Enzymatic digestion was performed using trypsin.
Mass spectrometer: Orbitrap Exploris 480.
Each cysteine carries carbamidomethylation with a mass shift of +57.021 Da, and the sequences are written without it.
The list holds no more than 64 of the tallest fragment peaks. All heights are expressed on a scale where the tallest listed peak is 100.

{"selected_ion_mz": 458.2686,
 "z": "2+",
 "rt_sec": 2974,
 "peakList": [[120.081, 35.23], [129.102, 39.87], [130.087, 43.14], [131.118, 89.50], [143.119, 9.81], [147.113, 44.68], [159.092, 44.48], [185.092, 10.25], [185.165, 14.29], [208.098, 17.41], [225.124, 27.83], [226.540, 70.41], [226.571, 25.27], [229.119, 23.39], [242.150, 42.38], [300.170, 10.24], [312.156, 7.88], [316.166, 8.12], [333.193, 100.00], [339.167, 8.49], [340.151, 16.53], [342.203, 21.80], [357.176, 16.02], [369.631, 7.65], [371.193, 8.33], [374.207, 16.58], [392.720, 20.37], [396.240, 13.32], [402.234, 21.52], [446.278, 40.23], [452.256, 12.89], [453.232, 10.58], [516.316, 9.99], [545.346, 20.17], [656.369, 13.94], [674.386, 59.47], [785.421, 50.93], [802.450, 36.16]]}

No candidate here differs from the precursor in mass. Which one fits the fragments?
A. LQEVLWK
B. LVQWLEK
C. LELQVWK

(A)
Matching the b and y ions to the spectrum gives 8 for A, 2 for B and 3 for C.

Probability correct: 99%
Peak labels: 147.113 y1; 333.193 y2; 446.278 y3; 545.346 y4; 674.386 y5; 802.450 y6; 242.150 b2; 371.193 b3; 129.102 y1-H2O; 130.087 y1-NH3; 316.166 y2-NH3; 785.421 y6-NH3; 392.720 y6-H2O²⁺; 225.124 b2-NH3; 452.256 b4-H2O; 453.232 b4-NH3; 229.119 EV internal; 300.170 LW internal; 339.167 QEV-H2O internal; 342.203 EVL internal; 357.176 QEV internal; 159.092 immonium W